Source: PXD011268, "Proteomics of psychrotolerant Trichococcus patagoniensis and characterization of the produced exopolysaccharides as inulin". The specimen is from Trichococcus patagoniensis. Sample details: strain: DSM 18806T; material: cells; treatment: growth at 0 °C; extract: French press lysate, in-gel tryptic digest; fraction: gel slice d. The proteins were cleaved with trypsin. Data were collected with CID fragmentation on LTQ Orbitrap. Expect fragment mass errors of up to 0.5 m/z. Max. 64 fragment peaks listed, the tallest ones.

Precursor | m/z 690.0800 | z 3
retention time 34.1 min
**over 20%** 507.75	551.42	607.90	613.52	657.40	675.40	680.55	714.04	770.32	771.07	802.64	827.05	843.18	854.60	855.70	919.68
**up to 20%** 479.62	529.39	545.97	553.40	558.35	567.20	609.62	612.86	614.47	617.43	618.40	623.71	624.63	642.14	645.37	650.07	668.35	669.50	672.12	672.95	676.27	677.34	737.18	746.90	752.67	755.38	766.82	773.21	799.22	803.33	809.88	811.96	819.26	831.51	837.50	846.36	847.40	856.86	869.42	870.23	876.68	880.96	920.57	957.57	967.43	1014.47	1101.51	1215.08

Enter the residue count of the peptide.
It has 21 residues.

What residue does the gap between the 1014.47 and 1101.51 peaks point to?
The two peaks differ by 87.04; this matches serine (S), residue mass 87.03.

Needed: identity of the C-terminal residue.
Arginine, symbol R.

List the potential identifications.
TEKGLLIVLSGPSGVGKGTVR
Probability: 0.99
Close rivals: n/a

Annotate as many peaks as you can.
507.75: y11²⁺; 529.39: b5; 551.42: y12²⁺; 607.90: y13²⁺; 613.52: y19³⁺; 617.43: y6; 618.40: y6+i; 642.14: b6; 657.40: y14²⁺; 714.04: y15²⁺; 755.38: b7 or y8-H2O; 770.32: y16²⁺; 827.05: y17²⁺; 837.50: b8-NH3; 854.60: b8; 855.70: y18²⁺; 919.68: y19²⁺; 957.57: y10; 967.43: b9; 1014.47: y11; 1101.51: y12

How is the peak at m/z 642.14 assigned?
m/z 642.14 is due to b6, that is, the first 6 residues (TEKGLL), charge 1+.

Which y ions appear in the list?
y6, y10, y11, y12, y13, y14, y15, y16, y17, y18 and y19.

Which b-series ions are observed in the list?
b5, b6, b8 and b9.

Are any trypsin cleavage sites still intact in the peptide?
After K3 and K17; 2 in total.